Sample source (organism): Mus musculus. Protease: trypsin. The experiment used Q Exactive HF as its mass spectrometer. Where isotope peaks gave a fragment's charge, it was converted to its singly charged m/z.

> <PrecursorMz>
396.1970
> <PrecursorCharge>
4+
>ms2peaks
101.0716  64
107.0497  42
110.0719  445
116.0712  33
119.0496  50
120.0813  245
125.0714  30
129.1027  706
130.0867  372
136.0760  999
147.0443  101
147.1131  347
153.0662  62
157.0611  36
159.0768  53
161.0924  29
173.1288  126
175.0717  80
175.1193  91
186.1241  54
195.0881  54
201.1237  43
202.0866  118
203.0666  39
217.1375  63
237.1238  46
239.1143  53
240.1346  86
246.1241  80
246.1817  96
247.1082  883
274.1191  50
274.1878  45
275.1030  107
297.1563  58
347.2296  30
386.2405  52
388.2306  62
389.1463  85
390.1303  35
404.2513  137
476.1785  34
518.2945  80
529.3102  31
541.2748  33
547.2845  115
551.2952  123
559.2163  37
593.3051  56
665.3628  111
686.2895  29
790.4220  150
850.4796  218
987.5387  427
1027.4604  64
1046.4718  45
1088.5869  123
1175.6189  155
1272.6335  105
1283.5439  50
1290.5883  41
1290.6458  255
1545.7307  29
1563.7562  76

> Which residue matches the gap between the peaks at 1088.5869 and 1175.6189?
The spacing of 87.0320 matches serine (S), whose residue mass is 87.0320.

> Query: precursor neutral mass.
First m/z − 1.00728, then × 4: 1580.759 Da.

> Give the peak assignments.
y1+ +K at 147.1131; y2+ +V at 246.1817; y3+ +T at 347.2296; y4+ +G at 404.2513; y5+ +N at 518.2945; y6+ +F at 665.3628; y8+ +GK at 850.4796; y9+ +H at 987.5387; y10+ +T at 1088.5869; y11+ +S at 1175.6189; y12+ +D at 1290.6458; y1-H2O+ at 129.1027; y1-NH3+ at 130.0867; y4-H2O+ at 386.2405; y7-H2O++ at 388.2306; y12-H2O+ at 1272.6335; b2-H2O+ at 274.1191; b2-NH3+ at 275.1030; b3-H2O+ at 389.1463; b3-NH3+ at 390.1303; b4-H2O+ at 476.1785; b9-H2O+ at 1046.4718; a1+ at 101.0716; int(GT) at 159.0768; int(TV-CO) at 173.1288; int(DS-CO) at 175.0717; int(GK) at 186.1241; int(HG) at 195.0881; int(TV) at 201.1237; int(DS) at 203.0666; int(TH) at 239.1143; immonium H at 110.0719; immonium F at 120.0813; immonium Y at 136.0760

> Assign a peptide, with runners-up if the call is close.
1) QYDSTHGKFNGTVK (high)

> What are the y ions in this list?
y1, y2, y3, y4, y5, y6, y8, y9, y10, y11 and y12.

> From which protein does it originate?
Glyceraldehyde-3-phosphate dehydrogenase (Gapdh, P16858), residues 46 to 59; number of other genes with the same peptide: 2.

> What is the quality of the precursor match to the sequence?
The deviation from the calculated m/z of 396.1969 is +0.4 ppm.

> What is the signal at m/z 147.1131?
That peak, m/z 147.1131, is y1+: the last residue (K), charge 1+.